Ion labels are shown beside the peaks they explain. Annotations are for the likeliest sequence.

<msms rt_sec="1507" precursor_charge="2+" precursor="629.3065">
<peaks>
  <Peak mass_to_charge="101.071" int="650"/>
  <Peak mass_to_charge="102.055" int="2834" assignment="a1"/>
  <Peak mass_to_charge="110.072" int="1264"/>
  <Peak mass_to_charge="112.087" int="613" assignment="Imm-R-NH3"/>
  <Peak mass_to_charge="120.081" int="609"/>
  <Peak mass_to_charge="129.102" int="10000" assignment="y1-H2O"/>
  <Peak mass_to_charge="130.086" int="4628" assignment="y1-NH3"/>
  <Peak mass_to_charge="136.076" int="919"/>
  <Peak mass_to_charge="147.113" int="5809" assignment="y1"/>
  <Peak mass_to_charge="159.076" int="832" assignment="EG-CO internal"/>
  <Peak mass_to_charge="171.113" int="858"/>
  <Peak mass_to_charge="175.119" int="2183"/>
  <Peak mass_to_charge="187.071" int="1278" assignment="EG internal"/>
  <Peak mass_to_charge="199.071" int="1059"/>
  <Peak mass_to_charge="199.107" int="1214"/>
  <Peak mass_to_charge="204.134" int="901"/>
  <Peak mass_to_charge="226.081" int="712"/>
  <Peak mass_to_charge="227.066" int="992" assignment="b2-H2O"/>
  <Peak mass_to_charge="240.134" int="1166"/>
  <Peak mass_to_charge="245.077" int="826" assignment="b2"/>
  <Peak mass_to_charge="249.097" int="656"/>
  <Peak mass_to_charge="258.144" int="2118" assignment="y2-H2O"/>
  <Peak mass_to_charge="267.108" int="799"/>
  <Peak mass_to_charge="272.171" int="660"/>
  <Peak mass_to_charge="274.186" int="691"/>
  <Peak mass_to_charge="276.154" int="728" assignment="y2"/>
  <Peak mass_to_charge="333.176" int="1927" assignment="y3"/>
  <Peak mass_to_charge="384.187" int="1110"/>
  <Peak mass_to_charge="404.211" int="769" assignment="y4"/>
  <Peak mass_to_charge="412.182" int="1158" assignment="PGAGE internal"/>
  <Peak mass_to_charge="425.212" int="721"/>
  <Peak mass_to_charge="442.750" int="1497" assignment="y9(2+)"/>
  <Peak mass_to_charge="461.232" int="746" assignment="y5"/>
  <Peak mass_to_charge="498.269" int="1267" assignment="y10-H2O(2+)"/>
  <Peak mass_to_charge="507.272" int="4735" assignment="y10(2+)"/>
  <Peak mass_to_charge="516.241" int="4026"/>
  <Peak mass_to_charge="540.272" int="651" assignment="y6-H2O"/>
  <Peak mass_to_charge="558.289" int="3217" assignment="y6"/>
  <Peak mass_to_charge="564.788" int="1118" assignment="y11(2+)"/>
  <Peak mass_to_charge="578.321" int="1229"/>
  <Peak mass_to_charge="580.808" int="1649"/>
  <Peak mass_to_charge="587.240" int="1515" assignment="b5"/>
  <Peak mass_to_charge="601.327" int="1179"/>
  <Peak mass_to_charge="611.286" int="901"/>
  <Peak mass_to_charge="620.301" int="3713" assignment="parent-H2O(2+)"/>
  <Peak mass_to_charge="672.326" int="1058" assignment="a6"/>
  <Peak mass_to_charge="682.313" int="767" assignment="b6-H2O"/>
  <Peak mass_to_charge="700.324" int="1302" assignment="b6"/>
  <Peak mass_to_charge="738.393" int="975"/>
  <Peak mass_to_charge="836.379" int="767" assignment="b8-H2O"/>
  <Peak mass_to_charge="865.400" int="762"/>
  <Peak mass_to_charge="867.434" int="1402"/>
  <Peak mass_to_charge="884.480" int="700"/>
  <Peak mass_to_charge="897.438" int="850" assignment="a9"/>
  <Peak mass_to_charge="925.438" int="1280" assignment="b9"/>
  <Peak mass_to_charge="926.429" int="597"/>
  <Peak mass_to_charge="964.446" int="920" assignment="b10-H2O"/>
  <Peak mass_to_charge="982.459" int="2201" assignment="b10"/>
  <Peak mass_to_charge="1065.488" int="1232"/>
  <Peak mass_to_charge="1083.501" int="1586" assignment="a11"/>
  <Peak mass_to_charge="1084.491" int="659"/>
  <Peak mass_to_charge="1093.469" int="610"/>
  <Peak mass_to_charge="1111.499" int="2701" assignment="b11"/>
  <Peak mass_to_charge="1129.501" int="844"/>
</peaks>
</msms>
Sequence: EDEGRLPGAGEK (confidence 0.99)
Modified residues: none; Elemental formula: C51H84N16O21; Monoisotopic mass: 1256.5997 Da; Share of listed intensity explained: 67%; Cleavages seen: 10 of 11; Taxon: Homo sapiens; Neutral mass: 1256.598 Da; Residues whose order the peaks leave open: G4-R5

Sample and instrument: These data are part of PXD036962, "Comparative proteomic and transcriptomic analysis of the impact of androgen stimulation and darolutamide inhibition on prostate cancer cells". The material is from Homo sapiens. The sample: strain: VCaP; material: prostate cancer cell line. The proteins were cleaved with trypsin. Precursors were fragmented using HCD; instrument: Q Exactive Plus.